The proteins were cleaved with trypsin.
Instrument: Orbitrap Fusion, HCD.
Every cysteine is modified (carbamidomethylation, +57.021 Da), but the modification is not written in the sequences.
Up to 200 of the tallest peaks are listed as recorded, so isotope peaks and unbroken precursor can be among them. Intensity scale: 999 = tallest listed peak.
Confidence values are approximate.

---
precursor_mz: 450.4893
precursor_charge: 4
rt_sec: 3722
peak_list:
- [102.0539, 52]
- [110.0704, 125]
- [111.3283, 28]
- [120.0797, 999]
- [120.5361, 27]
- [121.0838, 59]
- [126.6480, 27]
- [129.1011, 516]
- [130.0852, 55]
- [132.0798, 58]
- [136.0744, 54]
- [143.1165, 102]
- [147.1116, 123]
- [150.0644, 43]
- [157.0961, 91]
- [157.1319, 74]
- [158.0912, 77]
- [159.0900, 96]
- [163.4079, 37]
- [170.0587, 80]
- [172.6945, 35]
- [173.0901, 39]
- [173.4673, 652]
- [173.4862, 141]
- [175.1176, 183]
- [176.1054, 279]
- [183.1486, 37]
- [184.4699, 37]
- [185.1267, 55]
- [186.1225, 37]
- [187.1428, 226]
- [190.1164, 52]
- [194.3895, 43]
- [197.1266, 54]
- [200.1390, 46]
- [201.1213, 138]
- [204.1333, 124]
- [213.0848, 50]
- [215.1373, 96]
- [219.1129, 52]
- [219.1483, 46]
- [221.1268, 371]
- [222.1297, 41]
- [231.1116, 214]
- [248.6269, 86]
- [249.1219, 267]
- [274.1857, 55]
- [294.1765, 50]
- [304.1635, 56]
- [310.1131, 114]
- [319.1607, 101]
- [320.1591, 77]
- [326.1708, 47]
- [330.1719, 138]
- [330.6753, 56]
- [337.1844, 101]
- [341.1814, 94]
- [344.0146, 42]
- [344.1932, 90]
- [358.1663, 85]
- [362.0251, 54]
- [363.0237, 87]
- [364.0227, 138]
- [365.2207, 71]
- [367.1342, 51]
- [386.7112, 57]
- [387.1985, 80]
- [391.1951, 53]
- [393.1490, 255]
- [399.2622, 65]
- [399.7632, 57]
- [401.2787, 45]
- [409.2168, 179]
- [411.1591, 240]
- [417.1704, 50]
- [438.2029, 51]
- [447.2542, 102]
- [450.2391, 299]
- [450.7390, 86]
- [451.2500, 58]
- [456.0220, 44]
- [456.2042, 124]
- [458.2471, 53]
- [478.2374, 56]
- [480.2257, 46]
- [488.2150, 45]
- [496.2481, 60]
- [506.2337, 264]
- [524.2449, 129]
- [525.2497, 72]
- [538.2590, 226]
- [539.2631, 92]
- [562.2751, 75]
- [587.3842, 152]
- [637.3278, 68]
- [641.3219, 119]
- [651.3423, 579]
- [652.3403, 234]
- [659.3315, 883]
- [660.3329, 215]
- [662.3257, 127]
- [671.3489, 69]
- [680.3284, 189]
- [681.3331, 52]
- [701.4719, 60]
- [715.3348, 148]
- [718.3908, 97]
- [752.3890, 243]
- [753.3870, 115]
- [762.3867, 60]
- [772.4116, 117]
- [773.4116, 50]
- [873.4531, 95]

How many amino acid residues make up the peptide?
17 amino acid residues.

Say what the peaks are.
- 147.1116: y1
- 204.1333: y2
- 319.1607: y3
- 447.2542: y4
- 562.2751: y5
- 659.3315: y6
- 330.1719: y6^2
- 772.4116: y7
- 386.7112: y7^2
- 873.4531: y8
- 310.1131: b3
- 411.1591: b4
- 524.2449: b5
- 680.3284: b7
- 129.1011: y1-18
- 130.0852: y1-17
- 186.1225: y2-18
- 641.3219: y6-18
- 393.1490: b4-18
- 506.2337: b5-18
- 662.3257: b7-18
- 496.2481: a5
- 652.3403: a7
- 304.1635: int(GVF)
- 326.1708: int(IPD)
- 341.1814: int(PDK)
- 409.2168: int(GHTI)
- 456.2042: int(PDKD)
- 110.0704: imm H
- 120.0797: imm F
- 121.0838: imm F+i
- 330.6753: y6^2+i
- 525.2497: b5+i
- 660.3329: y6+i
- 681.3331: b7+i
- 773.4116: y7+i

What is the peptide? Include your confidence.
DGHTIVGVFTIPDKDGK, 99%

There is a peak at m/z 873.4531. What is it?
The peak at m/z 873.4531 is assigned to y8, which represents the last 8 residues (TIPDKDGK), charge 1+.

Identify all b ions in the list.
b3, b4, b5 and b7.

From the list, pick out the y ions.
y1, y2, y3, y4, y5, y6, y7 and y8.